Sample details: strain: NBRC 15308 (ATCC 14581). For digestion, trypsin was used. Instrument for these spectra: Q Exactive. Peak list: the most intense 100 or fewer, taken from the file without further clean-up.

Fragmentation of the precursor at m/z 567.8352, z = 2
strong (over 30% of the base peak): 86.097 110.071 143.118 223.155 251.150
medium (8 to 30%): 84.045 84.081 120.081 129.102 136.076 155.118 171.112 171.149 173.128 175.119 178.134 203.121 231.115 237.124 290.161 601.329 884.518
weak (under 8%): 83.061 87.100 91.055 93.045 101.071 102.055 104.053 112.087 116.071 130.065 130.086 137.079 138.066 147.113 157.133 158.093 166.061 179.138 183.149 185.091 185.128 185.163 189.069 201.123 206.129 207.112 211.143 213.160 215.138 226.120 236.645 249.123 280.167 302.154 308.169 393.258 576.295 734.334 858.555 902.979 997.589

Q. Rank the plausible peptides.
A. HLGLIPSIER
Reliability: 0.99
Also possible: none in contention

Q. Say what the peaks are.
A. 84.045: imm(E-18); 86.097: imm(L/I); 87.100: imm(L/I) iso1; 102.055: imm(E); 110.071: imm(H); 112.087: imm(R-17); 143.118: internal-LG-28; 158.093: y1-17; 171.112: internal-LG; 173.128: internal-SI-28; 175.119: y1; 183.149: internal-IP-28; 185.091: internal-PS; 201.123: internal-SI; 211.143: internal-IP; 223.155: a2; 251.150: b2; 290.161: b3-18; 308.169: b3; 601.329: y5; 884.518: y8

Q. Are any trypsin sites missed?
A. None were missed.

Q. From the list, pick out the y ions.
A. y1, y5 and y8.